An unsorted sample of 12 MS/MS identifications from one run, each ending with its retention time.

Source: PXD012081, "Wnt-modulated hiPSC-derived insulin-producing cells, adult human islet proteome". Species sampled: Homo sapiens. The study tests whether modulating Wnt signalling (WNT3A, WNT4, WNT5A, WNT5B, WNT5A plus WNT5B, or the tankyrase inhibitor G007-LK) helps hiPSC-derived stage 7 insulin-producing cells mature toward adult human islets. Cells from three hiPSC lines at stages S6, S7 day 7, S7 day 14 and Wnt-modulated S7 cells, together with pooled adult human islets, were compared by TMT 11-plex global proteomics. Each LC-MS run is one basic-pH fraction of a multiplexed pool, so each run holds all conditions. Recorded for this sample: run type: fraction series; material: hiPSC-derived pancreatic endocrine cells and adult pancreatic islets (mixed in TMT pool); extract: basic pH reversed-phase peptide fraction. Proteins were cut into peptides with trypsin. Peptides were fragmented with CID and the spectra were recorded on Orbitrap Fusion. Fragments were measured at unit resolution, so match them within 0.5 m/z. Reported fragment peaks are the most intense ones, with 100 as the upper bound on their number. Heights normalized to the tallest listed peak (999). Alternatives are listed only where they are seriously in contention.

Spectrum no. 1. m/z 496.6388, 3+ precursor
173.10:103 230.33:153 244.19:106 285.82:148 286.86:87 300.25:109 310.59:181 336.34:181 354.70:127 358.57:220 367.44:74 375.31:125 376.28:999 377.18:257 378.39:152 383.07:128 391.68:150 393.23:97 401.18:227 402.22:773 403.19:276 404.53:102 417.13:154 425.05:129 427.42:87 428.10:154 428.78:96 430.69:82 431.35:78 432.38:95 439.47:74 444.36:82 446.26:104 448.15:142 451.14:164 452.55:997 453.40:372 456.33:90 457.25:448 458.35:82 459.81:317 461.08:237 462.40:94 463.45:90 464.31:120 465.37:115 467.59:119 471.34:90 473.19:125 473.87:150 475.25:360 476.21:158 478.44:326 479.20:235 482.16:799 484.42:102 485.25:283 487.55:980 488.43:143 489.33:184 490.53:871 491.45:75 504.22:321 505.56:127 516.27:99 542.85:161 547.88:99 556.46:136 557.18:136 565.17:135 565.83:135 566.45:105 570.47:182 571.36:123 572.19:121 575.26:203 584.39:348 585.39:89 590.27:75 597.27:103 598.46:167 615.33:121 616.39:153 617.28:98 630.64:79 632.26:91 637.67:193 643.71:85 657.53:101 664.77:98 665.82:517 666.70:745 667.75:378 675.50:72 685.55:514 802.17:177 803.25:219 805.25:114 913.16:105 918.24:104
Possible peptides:
1. (tmt)-QILTPMAQK(tmt) (0.99)
Annotated peaks: 376.28: y1; 377.18: y1 iso1; 402.22: y5(2+); 452.55: y6(2+); 457.25: b6(2+); 471.34: b2; 504.22: y2; 565.83: y8(2+); 575.26: y3; 584.39: b3; 585.39: b3 iso1; 685.55: b4
RT (min): 89.8

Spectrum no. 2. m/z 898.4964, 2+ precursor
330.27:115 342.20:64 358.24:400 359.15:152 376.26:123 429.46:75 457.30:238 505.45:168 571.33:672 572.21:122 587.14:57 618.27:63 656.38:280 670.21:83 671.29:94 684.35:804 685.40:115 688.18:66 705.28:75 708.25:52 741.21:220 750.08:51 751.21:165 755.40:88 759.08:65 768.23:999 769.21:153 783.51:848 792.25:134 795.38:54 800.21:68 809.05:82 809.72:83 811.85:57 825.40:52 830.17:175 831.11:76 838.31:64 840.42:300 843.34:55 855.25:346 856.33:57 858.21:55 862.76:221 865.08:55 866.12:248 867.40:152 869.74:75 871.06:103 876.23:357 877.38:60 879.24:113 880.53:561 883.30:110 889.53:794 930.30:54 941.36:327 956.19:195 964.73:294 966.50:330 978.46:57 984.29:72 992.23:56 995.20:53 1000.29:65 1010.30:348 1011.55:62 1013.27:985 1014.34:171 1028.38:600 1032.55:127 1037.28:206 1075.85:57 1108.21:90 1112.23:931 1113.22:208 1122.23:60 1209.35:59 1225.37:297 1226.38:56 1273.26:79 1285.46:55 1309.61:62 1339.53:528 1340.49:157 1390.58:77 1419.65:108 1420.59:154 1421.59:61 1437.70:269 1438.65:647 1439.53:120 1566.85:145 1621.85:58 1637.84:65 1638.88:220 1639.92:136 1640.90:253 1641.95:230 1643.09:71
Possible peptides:
1. (tmt)-QVNIVGTSPPSQPSR (0.99)
Annotated peaks: 330.27: a1; 358.24: b1; 457.30: b2; 571.33: b3; 572.21: b3 iso1; 656.38: a4; 670.21: y13(2+); 671.29: y6; 684.35: b4; 685.40: b4 iso1; 751.21: y7-17; 755.40: a5; 768.23: y7; 769.21: y7 iso1; 783.51: b5; 838.31: y8-17; 840.42: b6; 855.25: y8; 856.33: y8 iso1; 889.53: precursor-18(2+); 941.36: b7; 956.19: y9; 1013.27: y10; 1014.34: y10 iso1; 1028.38: b8; 1112.23: y11; 1113.22: y11 iso1; 1225.37: y12; 1226.38: y12 iso1; 1309.61: b11; 1339.53: y13; 1340.49: y13 iso1; 1419.65: b12-18; 1420.59: b12-17 or y14-18; 1437.70: b12; 1438.65: y14; 1439.53: y14 iso1; 1621.85: b14
RT (min): 62.0

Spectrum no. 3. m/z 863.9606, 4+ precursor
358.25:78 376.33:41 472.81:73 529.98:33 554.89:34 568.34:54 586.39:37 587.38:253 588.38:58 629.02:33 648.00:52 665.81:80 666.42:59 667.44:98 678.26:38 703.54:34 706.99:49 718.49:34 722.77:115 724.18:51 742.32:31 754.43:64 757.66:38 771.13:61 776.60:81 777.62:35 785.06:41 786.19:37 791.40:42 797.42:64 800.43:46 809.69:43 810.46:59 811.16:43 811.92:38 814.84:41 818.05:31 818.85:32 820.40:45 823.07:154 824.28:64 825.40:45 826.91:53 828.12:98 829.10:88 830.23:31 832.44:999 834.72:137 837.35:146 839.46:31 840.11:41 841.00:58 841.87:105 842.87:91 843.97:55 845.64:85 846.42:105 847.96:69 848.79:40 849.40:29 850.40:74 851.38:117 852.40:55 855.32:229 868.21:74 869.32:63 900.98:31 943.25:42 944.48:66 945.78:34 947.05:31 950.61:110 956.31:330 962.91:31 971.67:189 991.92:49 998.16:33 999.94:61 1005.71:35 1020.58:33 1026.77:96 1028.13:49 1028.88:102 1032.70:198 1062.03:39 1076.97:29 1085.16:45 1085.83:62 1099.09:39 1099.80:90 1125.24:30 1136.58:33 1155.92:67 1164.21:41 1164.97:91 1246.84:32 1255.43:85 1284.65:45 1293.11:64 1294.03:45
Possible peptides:
1. (tmt)-QPIVSNPC(cam)GTNNGGC(cam)SHLC(cam)LIK(tmt)PGGK(tmt) (0.99)
Annotated peaks: 376.33: y1; 568.34: b3; 587.38: y4; 588.38: y4 iso1; 667.44: b4; 722.77: y9(2+); 754.43: b5; 834.72: y11(2+); 851.38: b6-17; 852.40: b6-17 iso1; 956.31: b22(3+); 971.67: y14(2+); 1026.77: b25(3+) or y25-18(3+); 1028.88: y15(2+); 1032.70: y25(3+); 1164.97: y18(2+); 1255.43: b21(2+)
RT (min): 112.7

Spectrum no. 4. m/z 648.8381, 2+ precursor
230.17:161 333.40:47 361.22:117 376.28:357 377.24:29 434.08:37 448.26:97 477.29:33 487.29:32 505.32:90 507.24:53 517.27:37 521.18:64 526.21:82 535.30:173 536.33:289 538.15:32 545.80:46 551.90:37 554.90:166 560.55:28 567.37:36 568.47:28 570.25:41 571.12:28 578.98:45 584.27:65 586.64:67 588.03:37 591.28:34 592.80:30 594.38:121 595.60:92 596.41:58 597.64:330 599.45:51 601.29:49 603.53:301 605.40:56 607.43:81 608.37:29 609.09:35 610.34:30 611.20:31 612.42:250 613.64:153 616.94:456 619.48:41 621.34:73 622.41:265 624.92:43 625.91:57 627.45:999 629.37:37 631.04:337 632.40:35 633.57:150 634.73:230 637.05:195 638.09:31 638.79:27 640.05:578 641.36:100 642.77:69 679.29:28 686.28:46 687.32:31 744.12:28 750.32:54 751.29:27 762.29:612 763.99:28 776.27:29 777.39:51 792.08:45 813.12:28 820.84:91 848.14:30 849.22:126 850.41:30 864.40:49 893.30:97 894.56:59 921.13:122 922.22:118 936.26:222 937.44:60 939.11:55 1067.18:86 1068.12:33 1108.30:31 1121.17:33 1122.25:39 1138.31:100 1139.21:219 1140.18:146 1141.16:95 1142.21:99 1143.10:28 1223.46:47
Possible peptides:
1. (tmt)-MSSPC(cam)EK(tmt) (0.95)
Annotated peaks: 361.22: b1; 376.28: y1; 377.24: y1 iso1; 448.26: b2; 505.32: y2; 507.24: a3; 517.27: b3-18; 535.30: b3; 640.05: precursor-18(2+); 762.29: y4; 792.08: b5; 849.22: y5; 850.41: y5 iso1; 893.30: a6; 921.13: b6; 936.26: y6; 937.44: y6 iso1
RT (min): 31.5

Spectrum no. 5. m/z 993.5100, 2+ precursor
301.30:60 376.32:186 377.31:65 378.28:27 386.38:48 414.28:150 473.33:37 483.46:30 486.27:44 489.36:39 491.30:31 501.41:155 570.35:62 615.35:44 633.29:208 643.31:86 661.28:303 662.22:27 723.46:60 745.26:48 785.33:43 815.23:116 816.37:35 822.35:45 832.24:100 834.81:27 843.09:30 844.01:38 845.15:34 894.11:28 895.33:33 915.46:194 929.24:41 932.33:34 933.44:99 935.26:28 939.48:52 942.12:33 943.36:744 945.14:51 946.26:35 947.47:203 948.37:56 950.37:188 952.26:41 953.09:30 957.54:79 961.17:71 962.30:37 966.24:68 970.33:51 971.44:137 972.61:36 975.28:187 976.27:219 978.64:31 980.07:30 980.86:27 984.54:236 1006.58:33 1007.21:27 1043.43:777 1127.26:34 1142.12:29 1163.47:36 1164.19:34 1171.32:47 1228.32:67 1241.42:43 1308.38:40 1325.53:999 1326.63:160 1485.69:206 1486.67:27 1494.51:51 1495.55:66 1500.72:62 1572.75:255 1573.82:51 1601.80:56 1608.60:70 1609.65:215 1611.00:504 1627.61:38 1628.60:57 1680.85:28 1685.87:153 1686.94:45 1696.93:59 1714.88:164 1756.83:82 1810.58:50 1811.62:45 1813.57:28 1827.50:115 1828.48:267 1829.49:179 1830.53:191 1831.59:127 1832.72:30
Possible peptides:
1. (tmt)-ALSC(cam)PGQPSNC(cam)VTIPR (0.99)
Annotated peaks: 301.30: b1; 386.38: a2; 414.28: b2; 473.33: a3; 483.46: b3-18; 486.27: y4; 501.41: b3; 633.29: a4; 643.31: b4-18; 661.28: b4; 662.22: b4 iso1; 745.26: y6; 815.23: b6; 816.37: b6 iso1; 915.46: a7; 943.36: b7; 984.54: precursor-18(2+); 1043.43: y9; 1325.53: y12; 1326.63: y12 iso1; 1485.69: y13; 1486.67: y13 iso1; 1500.72: b12; 1572.75: y14; 1601.80: b13; 1685.87: y15; 1696.93: b14-18; 1714.88: b14
RT (min): 80.9

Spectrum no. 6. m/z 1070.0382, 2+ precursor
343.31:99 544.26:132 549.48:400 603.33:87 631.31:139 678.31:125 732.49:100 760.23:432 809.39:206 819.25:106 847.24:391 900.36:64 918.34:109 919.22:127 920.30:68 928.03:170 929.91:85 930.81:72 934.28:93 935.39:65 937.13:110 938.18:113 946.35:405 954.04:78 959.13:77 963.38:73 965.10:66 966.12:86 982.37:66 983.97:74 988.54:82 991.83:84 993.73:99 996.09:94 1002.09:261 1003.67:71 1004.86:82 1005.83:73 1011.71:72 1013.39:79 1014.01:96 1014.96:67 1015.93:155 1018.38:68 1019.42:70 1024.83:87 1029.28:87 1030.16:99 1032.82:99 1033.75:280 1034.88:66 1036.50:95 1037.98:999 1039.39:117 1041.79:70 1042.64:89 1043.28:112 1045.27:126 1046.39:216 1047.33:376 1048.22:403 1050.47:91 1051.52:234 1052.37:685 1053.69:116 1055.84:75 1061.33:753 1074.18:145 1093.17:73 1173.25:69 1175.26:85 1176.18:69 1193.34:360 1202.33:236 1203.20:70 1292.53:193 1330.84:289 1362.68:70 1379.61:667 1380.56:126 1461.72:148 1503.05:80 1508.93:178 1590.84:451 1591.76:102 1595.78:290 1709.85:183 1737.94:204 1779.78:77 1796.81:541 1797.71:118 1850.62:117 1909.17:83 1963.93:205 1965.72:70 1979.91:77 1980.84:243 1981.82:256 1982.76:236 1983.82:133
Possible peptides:
1. (tmt)-LSNSESVQQQMEFLNR (0.99)
Annotated peaks: 343.31: b1; 544.26: b3; 549.48: y4; 603.33: a4; 631.31: b4; 678.31: y5; 732.49: a5; 760.23: b5; 809.39: y6; 847.24: b6; 918.34: a7; 946.35: b7; 1061.33: precursor-18(2+); 1193.34: y9; 1292.53: y10; 1330.84: b10; 1362.68: y11-17; 1379.61: y11; 1380.56: y11 iso1; 1461.72: b11; 1590.84: b12; 1591.76: b12 iso1; 1595.78: y13; 1709.85: y14; 1737.94: b13; 1779.78: y15-17; 1796.81: y15; 1797.71: y15 iso1
RT (min): 119.4

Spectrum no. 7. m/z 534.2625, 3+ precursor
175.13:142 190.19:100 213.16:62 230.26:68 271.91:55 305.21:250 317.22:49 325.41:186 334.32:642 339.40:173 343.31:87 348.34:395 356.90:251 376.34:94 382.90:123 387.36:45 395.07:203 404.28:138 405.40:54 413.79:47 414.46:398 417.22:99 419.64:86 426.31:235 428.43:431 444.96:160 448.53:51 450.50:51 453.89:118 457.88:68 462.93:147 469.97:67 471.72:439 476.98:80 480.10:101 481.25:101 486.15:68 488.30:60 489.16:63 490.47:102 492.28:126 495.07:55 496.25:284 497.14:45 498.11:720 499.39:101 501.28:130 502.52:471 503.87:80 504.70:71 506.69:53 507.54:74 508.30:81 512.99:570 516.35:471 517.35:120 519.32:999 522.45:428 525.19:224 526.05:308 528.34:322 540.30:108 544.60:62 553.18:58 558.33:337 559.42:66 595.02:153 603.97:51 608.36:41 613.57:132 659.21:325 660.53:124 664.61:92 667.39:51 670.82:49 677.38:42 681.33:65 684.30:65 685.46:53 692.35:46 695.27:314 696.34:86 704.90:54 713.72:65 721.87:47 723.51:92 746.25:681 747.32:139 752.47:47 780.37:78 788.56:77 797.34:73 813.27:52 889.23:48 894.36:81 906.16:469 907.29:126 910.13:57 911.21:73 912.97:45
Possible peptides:
1. (tmt)-IQSHC(cam)SYTYGR (0.99)
Annotated peaks: 175.13: y1; 343.31: b1; 348.34: b4(2+); 395.07: y3; 428.43: b5(2+); 453.89: y7(2+); 471.72: b6(2+); 496.25: y4; 497.14: y4 iso1; 522.45: y8(2+); 528.34: precursor-18(3+); 540.30: b3-18; 553.18: b7(2+); 558.33: b3; 559.42: b3 iso1; 659.21: y5; 695.27: b4; 696.34: b4 iso1; 713.72: b10(2+); 746.25: y6; 747.32: y6 iso1; 906.16: y7; 907.29: y7 iso1
RT (min): 27.0

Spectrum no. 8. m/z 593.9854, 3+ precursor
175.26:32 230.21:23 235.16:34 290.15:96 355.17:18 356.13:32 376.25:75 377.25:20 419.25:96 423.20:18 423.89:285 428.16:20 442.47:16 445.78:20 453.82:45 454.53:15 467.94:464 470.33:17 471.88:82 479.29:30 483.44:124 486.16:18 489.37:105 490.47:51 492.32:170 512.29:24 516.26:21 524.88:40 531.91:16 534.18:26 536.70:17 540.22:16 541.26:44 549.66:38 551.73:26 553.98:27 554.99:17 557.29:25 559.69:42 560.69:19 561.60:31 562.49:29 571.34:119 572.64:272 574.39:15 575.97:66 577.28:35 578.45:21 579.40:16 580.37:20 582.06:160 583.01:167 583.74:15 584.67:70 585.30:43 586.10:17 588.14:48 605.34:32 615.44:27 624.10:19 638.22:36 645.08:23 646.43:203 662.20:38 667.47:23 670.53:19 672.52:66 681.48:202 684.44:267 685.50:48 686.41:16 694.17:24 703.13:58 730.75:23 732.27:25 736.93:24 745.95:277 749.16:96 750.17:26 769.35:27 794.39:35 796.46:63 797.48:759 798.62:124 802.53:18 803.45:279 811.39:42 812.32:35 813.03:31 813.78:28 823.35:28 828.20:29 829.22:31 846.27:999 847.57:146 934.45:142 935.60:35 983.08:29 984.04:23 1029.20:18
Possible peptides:
1. (tmt)-LVELIHPSQDEDR (0.99)
Annotated peaks: 290.15: y2; 419.25: y3; 423.89: y7(2+); 467.94: b6(2+); 492.32: y8(2+); 534.18: y4; 571.34: b3; 605.34: y10(2+); 662.20: y5; 681.48: b10(2+); 684.44: b4; 685.50: b4 iso1; 745.95: b11(2+); 749.16: y6; 750.17: y6 iso1; 797.48: b5; 798.62: b5 iso1; 803.45: b12(2+); 846.27: y7; 934.45: b6; 935.60: b6 iso1
RT (min): 91.2

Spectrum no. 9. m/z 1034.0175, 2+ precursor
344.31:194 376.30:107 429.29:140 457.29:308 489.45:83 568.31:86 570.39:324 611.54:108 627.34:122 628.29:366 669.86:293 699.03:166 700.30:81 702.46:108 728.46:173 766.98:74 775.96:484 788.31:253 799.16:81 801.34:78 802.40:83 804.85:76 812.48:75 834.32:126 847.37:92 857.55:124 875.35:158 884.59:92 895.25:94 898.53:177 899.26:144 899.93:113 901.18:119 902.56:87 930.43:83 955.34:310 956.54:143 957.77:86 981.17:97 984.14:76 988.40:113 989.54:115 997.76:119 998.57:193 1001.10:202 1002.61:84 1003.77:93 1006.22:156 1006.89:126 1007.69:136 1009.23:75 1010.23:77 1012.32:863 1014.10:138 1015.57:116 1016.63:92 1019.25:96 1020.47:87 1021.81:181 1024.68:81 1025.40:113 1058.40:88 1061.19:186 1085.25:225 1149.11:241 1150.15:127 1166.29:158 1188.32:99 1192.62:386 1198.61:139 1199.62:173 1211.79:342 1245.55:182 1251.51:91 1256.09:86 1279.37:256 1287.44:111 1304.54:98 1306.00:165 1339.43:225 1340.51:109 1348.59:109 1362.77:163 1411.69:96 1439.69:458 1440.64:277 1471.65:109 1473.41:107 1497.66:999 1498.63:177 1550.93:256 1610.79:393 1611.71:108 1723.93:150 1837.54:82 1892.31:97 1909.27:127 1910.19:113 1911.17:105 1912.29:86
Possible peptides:
1. (tmt)-NLIGTFMC(cam)IC(cam)PPGMAR (0.99)
Annotated peaks: 344.31: b1; 429.29: a2; 457.29: b2; 570.39: b3; 627.34: b4; 628.29: y6; 728.46: b5; 788.31: y7; 857.55: b6-18; 989.54: b7-17; 1192.62: y10; 1339.43: y11; 1340.51: y11 iso1; 1411.69: a10; 1439.69: b10; 1440.64: y12; 1497.66: y13; 1498.63: y13 iso1; 1610.79: y14; 1611.71: y14 iso1; 1723.93: y15
RT (min): 145.9

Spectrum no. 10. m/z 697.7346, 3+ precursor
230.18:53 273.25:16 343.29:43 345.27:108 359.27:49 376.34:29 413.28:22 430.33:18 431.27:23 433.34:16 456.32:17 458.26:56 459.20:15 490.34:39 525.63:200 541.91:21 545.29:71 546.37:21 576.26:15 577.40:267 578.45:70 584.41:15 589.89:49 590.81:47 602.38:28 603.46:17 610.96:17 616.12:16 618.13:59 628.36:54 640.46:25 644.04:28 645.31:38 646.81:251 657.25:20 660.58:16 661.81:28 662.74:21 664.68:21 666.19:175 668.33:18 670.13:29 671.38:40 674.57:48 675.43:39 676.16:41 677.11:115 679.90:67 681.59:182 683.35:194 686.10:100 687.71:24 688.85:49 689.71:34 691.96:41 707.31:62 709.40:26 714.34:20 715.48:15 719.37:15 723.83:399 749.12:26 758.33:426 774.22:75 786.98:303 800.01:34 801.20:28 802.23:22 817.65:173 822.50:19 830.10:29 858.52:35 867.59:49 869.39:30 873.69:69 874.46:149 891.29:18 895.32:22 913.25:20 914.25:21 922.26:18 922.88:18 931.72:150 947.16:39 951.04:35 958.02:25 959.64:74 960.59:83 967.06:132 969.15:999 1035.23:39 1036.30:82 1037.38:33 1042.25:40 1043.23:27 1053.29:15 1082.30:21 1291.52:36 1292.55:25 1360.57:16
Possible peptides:
1. (tmt)-DLSTPGLEK(tmt)DSGGK(tmt) (0.99)
Annotated peaks: 345.27: b1; 359.27: y1-17; 376.34: y1; 458.26: b2; 459.20: b2 iso1; 490.34: y3; 525.63: y6(2+); 545.29: b3; 546.37: b3 iso1; 577.40: y4; 578.45: y4 iso1; 589.89: y7(2+); 628.36: b4-18; 646.81: y8(2+); 666.19: y9-18(2+); 723.83: y10(2+); 758.33: b10(2+); 774.22: y11(2+); 817.65: y12(2+); 830.10: b12(2+); 858.52: b13(2+); 874.46: y13(2+)
RT (min): 77.3

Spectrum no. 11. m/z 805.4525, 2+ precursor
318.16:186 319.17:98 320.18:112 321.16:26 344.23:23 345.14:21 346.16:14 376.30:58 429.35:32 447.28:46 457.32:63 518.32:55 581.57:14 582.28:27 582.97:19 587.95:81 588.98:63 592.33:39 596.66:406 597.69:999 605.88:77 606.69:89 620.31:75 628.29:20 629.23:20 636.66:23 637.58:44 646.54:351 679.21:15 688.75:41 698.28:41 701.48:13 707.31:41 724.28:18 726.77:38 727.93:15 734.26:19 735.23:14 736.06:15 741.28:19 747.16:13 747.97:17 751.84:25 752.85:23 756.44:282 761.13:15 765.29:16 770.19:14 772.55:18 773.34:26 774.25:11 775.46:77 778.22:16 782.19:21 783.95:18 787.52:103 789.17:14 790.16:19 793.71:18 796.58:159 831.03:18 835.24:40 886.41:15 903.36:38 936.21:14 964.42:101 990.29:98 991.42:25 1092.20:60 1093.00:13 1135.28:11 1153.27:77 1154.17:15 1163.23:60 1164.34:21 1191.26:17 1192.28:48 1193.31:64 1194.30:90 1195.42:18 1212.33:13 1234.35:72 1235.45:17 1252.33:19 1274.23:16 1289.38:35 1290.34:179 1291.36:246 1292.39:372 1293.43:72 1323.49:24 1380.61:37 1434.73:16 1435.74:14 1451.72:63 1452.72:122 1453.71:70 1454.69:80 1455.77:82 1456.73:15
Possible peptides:
1. (tmt)-GGLYSQEQAAK(tmt) (0.99)
Annotated peaks: 344.23: b2; 376.30: y1; 447.28: y2; 457.32: b3; 518.32: y3; 592.33: a4; 620.31: b4; 646.54: y4; 707.31: b5; 775.46: y5; 796.58: precursor-18(2+); 835.24: b6; 903.36: y6; 964.42: b7; 990.29: y7; 991.42: y7 iso1
RT (min): 43.3

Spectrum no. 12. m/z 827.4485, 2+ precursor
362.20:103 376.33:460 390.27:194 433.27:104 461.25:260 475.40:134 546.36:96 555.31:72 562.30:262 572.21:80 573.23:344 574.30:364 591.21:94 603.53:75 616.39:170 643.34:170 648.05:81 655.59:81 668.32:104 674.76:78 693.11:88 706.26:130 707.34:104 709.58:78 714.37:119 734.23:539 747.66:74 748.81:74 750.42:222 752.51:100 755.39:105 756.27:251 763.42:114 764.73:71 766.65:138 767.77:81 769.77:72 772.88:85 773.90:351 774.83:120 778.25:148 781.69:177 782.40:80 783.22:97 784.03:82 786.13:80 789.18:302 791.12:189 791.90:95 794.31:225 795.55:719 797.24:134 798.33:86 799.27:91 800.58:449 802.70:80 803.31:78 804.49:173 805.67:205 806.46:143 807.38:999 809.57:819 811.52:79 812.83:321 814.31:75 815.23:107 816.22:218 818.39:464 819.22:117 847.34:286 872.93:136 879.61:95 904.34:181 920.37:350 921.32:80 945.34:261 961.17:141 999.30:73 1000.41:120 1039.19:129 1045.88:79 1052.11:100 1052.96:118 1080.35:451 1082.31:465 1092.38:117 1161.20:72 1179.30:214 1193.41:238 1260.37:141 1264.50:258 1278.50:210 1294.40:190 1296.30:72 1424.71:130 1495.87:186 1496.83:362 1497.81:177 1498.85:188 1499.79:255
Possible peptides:
1. (tmt)-C(cam)ALC(cam)IGGMSVK(tmt) (0.99)
Annotated peaks: 362.20: a1; 376.33: y1; 390.27: b1; 433.27: a2; 461.25: b2; 475.40: y2; 546.36: a3; 562.30: y3; 574.30: b3; 706.26: a4; 734.23: b4; 750.42: y5; 807.38: y6; 818.39: precursor-18(2+); 847.34: b5; 904.34: b6; 920.37: y7; 921.32: y7 iso1; 1080.35: y8; 1092.38: b8; 1179.30: b9; 1193.41: y9; 1264.50: y10; 1278.50: b10
RT (min): 119.8